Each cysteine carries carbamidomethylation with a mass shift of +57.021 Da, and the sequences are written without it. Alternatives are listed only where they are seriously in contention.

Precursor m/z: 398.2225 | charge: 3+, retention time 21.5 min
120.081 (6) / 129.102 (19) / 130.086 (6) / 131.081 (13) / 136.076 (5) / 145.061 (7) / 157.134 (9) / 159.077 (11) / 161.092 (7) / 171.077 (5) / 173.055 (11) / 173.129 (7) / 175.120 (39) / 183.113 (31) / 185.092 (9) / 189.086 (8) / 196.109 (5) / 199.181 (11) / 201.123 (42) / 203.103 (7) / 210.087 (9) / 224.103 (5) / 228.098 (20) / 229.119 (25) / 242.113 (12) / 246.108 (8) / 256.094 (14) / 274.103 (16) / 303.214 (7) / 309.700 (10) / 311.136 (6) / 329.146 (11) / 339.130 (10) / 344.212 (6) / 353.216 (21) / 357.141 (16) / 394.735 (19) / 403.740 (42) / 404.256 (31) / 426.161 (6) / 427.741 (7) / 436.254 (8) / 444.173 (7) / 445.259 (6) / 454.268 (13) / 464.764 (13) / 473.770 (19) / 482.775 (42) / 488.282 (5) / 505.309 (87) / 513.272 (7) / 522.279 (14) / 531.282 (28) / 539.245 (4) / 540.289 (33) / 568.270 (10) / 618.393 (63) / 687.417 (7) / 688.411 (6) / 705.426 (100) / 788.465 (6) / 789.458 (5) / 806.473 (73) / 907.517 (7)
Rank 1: LDGTTSLTTKR
Confidence in the match: confident
Elemental formula: C49H89N15O19 | Theoretical neutral mass: 1191.6459 Da | Precursor error: -0.2 ppm | Backbone bonds with an ion: 9 of 10 | Taxon: Dicentrarchus labrax | Observed mass: 1191.646 Da | Stretches of unproven order: none
Interpreted peaks:
ion	m/z
GT-CO internal	131.081
DG-CO internal	145.061
GT internal	159.077
TS-CO internal	161.092
TS-H2O internal	171.077
DG internal	173.055
y1	175.120
TT-H2O internal	185.092
TS internal	189.086
a2	201.123
TT internal	203.103
b2	229.119
DGT-H2O internal	256.094
DGT internal	274.103
y2	303.214
y5^2+	309.700
y6-H2O^2+	344.212
y6^2+	353.216
y7-H2O^2+	394.735
y7^2+	403.740
y8-H2O^2+	445.259
y8^2+	454.268
y9-H2O^2+	473.770
y9^2+	482.775
y4-NH3	488.282
y4	505.309
y10-H2O^2+	531.282
y10^2+	540.289
y5	618.393
y6-H2O	687.417
y6	705.426
y7-H2O	788.465
y7	806.473
y8	907.517

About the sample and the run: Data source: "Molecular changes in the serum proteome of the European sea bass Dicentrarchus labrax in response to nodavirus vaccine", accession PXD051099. Organism(s): Dicentrarchus labrax. Recorded for this sample: material: blood serum. Proteolysis was carried out with trypsin. The mass spectrometer was Orbitrap Exploris 480.